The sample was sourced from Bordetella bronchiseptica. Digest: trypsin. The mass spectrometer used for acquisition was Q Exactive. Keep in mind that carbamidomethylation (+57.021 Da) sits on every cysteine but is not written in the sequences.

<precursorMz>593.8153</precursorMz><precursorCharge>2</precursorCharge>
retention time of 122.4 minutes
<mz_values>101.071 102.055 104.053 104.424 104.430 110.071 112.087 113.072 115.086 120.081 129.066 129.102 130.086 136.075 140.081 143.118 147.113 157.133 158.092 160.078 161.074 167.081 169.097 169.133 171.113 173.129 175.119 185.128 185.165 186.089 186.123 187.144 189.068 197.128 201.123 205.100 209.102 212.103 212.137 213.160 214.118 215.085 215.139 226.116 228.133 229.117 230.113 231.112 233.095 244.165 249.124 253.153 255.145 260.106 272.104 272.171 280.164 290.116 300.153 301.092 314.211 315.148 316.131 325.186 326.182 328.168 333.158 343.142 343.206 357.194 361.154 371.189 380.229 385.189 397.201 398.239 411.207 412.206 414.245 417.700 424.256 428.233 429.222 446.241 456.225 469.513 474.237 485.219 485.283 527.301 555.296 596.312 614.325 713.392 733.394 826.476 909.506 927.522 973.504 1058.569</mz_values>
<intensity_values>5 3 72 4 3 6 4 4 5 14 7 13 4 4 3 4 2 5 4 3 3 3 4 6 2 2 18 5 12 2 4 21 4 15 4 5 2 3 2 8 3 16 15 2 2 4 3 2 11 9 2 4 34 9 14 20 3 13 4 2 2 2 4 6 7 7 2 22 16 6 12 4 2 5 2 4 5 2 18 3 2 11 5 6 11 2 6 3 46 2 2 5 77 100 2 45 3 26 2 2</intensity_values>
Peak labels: y1 +R at 175.119, y2 +P at 272.171, y3 +A at 343.206, y4 +A at 414.245, y5 +A at 485.283, y6 +E at 614.325, y7 +V at 713.392, y8 +L at 826.476, y9 +T at 927.522, y10 +M at 1058.569, b2 +AG at 129.066, b3 +M at 260.106, b4 +T at 361.154, b5 +L at 474.237, y1-NH3 at 158.092, y2-NH3 at 255.145, y3-NH3 at 326.182, y6-H2O at 596.312, y9-H2O at 909.506, b4-H2O at 343.142, b5-H2O at 456.225, b6-H2O at 555.296, a2 at 101.071, a4 at 333.158, a5 at 446.241, GM-CO internal at 161.074, AP internal at 169.097, LV-CO internal at 185.165, TL-CO internal at 187.144, GM internal at 189.068, TL-H2O internal at 197.128, VE-CO internal at 201.123, MT-CO internal at 205.100, LV internal at 213.160, AAA internal at 214.118, MT-H2O internal at 215.085, TL internal at 215.139, VE internal at 229.117, MT internal at 233.095, GMT-H2O internal at 272.104, GMT internal at 290.116, VEA internal at 300.153, VEAA internal at 371.189, immonium E at 102.055, immonium M at 104.053, immonium R-NH3 at 112.087
Possible peptides:
1) AGMTLVEAAAPR (confidence 99%)
Mass error: -1.3 ppm; Share of listed intensity explained: 78%; Bond coverage: 10 of 11; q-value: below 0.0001; Source protein: Oligopeptide ABC transporter, oligopeptide-binding protein (L490_3203, A0ABR4RC59); Protein positions: 189-200; Taxon: Bordetella bronchiseptica; Order not fixed by the main ion series: A1-G2